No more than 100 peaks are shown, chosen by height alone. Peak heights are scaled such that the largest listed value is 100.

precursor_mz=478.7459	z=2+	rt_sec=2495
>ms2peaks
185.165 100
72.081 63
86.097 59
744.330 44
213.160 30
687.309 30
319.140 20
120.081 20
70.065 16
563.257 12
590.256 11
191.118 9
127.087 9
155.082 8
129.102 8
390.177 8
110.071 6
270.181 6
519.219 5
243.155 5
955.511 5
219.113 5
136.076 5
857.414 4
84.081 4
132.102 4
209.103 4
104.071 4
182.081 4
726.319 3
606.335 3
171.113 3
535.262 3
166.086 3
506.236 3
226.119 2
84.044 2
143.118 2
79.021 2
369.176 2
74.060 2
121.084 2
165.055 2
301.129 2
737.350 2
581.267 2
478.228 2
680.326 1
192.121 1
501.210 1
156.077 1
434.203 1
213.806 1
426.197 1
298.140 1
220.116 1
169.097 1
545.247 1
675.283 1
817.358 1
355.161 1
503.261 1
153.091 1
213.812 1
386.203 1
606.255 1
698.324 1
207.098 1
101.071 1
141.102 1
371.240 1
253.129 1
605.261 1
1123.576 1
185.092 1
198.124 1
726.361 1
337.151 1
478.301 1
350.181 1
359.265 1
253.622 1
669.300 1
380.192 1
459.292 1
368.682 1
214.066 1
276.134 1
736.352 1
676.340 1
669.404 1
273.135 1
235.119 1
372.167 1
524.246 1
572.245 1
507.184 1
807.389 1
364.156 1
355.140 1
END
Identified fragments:
70.07	Imm-P
72.08	Imm-V
84.04	Imm-E-H2O
86.10	Imm-L/I
110.07	Imm-H
127.09	GP-CO internal
136.08	Imm-Y
141.10	PA-CO internal
143.12	LG-CO internal
155.08	GP internal
169.10	PA internal
171.11	LG internal
182.08	y1
185.17	a2
209.10	AH internal
213.16	b2
226.12	GPA internal
270.18	b3
298.14	PAE internal
301.13	y2-H2O
319.14	y2
355.16	GPAE internal
369.18	PAEA internal
372.17	y3-H2O
390.18	y3
501.21	y4-H2O
506.24	PAEAH internal
519.22	y4
572.25	y5-H2O
590.26	y5
669.30	y6-H2O
687.31	y6
726.32	y7-H2O
744.33	y7
857.41	y8
Best match: VLGPAEAHY (secure, 99%)
Modifications: none; Monoisotopic mass: 955.4763 Da; Mass error: +1.0 ppm; Explained intensity: 77%; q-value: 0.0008; Species: Homo sapiens; Observed mass: 955.477 Da

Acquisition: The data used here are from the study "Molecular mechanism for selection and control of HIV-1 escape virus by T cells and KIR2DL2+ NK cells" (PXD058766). Organisms in this study: Homo sapiens and Human immunodeficiency virus 1. The sample: strain: CD4.221-C*12:02; material: B lymphoblastoid cells; treatment: HIV-1 NL4-3 PolV472A infection; genotype: virus Pol V472A mutant; time: 3 days post infection; extract: HLA class I peptides (W6/32 immunoprecipitation); fraction: odd fraction pool. Was there a digestion step? No, the peptides were measured without protease treatment. Spectra from Q Exactive HF.